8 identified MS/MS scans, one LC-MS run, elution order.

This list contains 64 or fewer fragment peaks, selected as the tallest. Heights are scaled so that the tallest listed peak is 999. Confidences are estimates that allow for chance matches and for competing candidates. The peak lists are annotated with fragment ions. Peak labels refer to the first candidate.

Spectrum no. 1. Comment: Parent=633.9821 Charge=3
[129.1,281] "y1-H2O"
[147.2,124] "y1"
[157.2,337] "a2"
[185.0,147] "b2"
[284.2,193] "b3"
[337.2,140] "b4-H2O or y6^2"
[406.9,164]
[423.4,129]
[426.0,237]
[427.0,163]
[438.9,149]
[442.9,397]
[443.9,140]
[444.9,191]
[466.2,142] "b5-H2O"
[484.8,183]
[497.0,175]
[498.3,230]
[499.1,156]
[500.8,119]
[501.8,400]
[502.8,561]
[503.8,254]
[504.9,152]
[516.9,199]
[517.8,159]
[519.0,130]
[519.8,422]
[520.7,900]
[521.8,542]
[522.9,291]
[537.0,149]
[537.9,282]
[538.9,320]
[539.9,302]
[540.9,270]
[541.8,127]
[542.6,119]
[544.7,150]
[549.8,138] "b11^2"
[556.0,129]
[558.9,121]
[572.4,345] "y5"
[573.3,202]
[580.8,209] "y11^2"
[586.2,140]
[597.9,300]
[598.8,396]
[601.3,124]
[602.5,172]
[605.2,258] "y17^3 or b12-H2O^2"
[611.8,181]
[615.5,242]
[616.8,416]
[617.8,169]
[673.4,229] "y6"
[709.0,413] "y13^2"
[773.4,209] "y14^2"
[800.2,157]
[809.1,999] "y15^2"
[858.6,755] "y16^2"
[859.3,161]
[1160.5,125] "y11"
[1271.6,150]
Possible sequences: {"SPVAEKQGGEDETPEAKK": "very strong, 99%"}

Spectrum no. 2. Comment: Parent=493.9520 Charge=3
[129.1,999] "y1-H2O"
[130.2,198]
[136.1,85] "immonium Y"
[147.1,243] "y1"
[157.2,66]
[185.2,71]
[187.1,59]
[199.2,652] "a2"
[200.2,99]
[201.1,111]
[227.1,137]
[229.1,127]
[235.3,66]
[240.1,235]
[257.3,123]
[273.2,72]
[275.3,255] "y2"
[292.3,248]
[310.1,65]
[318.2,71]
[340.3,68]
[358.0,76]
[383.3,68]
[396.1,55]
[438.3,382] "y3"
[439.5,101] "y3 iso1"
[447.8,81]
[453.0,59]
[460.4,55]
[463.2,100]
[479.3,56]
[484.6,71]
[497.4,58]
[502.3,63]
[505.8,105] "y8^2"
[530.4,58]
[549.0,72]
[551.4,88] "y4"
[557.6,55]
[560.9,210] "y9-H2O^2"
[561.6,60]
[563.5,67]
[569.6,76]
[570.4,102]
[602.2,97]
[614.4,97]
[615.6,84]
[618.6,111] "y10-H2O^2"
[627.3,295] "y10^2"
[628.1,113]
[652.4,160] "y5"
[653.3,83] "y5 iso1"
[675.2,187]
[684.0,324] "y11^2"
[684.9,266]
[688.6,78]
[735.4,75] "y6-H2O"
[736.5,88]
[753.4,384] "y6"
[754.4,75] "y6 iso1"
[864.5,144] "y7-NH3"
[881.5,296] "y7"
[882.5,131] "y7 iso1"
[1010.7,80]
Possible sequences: {"LLDEKQTTIYKK": "very strong, 99%"}

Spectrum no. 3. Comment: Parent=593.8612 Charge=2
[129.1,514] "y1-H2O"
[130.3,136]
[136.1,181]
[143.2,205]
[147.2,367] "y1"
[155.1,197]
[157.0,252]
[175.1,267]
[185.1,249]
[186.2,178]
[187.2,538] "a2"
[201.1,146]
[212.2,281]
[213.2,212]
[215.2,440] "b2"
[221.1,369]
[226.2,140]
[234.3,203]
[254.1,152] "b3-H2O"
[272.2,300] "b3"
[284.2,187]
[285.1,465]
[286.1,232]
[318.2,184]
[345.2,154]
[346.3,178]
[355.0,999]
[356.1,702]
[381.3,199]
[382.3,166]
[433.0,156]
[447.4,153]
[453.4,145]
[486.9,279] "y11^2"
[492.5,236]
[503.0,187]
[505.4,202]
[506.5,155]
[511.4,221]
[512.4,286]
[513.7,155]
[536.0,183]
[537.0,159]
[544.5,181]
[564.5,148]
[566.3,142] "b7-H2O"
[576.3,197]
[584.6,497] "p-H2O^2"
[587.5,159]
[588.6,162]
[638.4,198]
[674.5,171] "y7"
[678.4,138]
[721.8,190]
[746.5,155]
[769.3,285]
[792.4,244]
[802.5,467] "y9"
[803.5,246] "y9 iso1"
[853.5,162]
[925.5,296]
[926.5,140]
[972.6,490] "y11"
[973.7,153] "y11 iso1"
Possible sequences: {"TLGLGAATVAGKK": "very strong, 99%"}

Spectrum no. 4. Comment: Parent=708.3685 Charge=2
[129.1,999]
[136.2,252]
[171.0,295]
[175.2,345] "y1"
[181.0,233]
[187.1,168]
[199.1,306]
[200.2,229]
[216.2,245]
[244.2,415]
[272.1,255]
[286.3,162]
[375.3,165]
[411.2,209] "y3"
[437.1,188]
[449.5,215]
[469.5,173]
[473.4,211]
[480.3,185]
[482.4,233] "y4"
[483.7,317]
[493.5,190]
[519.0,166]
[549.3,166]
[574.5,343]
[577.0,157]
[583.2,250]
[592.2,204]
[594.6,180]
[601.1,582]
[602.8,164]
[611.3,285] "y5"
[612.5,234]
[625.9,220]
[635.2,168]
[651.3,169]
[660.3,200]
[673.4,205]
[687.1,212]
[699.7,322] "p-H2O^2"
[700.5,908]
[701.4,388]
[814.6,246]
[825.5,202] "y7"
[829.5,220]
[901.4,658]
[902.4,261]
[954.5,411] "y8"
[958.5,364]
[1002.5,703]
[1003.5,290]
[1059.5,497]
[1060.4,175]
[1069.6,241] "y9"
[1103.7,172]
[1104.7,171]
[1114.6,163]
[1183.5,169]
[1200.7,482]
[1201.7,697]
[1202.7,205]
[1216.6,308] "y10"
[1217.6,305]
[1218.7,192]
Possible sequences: {"AKFDETLEAHVR": "strong, 90%"}

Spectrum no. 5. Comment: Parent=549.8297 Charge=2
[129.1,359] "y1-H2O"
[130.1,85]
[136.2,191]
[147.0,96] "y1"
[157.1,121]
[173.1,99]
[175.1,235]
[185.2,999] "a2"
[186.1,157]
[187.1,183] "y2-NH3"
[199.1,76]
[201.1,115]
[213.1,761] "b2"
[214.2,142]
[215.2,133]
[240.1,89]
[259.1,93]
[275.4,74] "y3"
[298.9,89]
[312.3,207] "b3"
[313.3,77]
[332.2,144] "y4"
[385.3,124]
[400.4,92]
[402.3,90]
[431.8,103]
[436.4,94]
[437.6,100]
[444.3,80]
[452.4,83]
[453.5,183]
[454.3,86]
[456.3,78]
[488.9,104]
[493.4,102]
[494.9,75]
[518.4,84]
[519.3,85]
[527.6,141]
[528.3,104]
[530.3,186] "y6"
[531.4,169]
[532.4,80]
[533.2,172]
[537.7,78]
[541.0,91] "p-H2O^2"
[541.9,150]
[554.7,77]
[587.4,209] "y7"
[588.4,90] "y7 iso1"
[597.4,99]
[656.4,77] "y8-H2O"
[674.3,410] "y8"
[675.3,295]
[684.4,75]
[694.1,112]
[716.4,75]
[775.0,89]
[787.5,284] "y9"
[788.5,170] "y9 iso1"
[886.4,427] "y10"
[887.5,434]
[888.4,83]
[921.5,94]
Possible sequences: {"VIVISGPTGAGK": "very strong, 99%"}

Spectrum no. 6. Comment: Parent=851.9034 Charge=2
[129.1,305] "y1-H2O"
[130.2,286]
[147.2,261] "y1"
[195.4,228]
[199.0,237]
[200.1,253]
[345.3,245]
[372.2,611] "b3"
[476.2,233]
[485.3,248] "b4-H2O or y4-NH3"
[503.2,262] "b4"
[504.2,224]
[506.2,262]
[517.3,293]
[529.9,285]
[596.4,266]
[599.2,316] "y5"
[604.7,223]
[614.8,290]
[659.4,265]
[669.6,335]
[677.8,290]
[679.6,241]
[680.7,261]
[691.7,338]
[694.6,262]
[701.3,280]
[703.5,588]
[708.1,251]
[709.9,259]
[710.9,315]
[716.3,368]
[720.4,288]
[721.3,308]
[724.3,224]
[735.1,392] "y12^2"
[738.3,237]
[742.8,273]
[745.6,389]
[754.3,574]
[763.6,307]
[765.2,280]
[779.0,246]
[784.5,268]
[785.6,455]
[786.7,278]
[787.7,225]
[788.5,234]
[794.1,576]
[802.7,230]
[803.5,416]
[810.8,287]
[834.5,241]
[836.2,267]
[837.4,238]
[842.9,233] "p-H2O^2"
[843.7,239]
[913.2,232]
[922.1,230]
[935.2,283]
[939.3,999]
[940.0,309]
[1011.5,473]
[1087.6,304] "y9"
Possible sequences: {"AYHMIDEDEPLLEK": "strong, 90%"}

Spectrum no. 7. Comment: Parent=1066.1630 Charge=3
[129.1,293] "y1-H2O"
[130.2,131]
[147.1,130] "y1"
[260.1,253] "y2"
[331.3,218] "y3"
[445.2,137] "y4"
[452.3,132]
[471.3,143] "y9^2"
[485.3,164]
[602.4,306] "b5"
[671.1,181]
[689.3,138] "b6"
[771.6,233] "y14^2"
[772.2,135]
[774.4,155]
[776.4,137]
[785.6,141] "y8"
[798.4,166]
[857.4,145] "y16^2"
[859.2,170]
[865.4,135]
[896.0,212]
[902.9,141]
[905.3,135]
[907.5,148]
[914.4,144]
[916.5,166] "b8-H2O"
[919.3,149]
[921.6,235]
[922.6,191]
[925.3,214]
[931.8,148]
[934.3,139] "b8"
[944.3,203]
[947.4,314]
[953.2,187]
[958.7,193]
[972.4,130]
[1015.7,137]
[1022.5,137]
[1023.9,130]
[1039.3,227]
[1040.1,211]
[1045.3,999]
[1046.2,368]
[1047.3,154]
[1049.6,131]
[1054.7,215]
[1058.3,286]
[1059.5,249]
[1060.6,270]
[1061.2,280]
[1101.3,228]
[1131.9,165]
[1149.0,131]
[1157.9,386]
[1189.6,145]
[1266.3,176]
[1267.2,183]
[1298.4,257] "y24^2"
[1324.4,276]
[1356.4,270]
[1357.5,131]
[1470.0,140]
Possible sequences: {"[Acetyl]-SNDKDSMNM[Oxidation]SDLSTALNEEDRAGLVNALK": "strong, 85%", "[Acetyl]-SNDKDSM[Oxidation]NMSDLSTALNEEDRAGLVNALK": "very weak, 5%"}
Same sequence; the site is what is uncertain.

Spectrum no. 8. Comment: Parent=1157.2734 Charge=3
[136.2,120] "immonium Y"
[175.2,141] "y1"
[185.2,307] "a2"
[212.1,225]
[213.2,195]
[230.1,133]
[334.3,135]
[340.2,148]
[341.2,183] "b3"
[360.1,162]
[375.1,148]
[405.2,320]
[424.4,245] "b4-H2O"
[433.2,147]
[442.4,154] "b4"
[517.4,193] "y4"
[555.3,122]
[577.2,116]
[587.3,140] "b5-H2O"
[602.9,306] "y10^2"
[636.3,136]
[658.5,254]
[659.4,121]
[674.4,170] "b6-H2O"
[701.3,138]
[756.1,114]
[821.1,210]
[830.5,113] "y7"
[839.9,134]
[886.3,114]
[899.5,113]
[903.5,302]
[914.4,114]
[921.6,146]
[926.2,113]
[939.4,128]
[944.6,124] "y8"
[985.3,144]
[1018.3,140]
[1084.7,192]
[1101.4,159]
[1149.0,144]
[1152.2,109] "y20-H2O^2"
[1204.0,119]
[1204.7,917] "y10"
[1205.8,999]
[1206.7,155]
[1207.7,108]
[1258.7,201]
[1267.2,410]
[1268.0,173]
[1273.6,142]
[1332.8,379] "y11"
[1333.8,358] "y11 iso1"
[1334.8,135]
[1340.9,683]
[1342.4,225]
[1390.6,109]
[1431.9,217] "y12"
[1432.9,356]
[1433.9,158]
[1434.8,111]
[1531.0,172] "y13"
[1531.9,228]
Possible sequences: {"LVQTYSVFPNQMETSDVVVQPYNSLLTLKR": "strong, 90%"}

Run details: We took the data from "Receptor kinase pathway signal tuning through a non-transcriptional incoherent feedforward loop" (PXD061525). Sample species: Arabidopsis thaliana. Anti-GFP immunoprecipitation of MAKR5-GFP, SDS-PAGE, in-gel trypsin digestion (5 lane slices for shotgun, or MAKR5 band for phospho analysis); nano-LC C18 on an Orbitrap Fusion, DDA top speed, HCD, ion-trap MS2. The sample: treatment: mock; material: seedlings; time: 2 h treatment; extract: anti-GFP immunoprecipitate, MAKR5 gel band 60-100 kDa. Protease used: trypsin. What were the spectra measured on? Orbitrap Fusion. Fragment tolerance: 0.5 m/z.